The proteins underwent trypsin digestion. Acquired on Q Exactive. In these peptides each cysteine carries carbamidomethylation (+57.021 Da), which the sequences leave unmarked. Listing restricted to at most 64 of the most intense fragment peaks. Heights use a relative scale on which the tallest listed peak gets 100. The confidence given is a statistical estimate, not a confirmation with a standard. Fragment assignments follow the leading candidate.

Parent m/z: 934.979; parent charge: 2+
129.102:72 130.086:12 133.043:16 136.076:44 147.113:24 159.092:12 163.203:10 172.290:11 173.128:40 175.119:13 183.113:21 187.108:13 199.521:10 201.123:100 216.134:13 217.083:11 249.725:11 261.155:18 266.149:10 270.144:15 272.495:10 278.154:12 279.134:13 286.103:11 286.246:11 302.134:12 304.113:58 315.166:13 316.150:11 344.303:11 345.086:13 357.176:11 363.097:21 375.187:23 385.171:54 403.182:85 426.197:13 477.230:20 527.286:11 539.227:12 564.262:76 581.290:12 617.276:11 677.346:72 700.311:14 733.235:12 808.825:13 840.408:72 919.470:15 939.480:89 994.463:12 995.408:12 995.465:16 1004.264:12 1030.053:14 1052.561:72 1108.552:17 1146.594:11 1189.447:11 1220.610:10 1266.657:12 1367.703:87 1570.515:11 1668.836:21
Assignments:
147.113: y1
261.155: y2
477.230: y4
564.262: y5
677.346: y6
840.408: y7
939.480: y8
1052.561: y9
1266.657: y11
1367.703: y12
1668.836: y15
201.123: b2
403.182: b4
129.102: y1-H2O
130.086: y1-NH3
183.113: b2-H2O
270.144: b3-H2O
385.171: b4-H2O
700.311: b7-H2O
173.128: a2
375.187: a4
217.083: int. TD
286.103: int. TSD-H2O
302.134: int. SDV
304.113: int. TSD
316.150: int. DVT
136.076: imm(Y)
Peptide: VTSDVTDVIVYLSSENK [secure, 99%]
Bond coverage: 12 of 16
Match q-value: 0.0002
Precursor neutral mass: 1867.943 Da
Order not fixed by the main ion series: V1-T2, S3-D4, D7-V8, S14-E15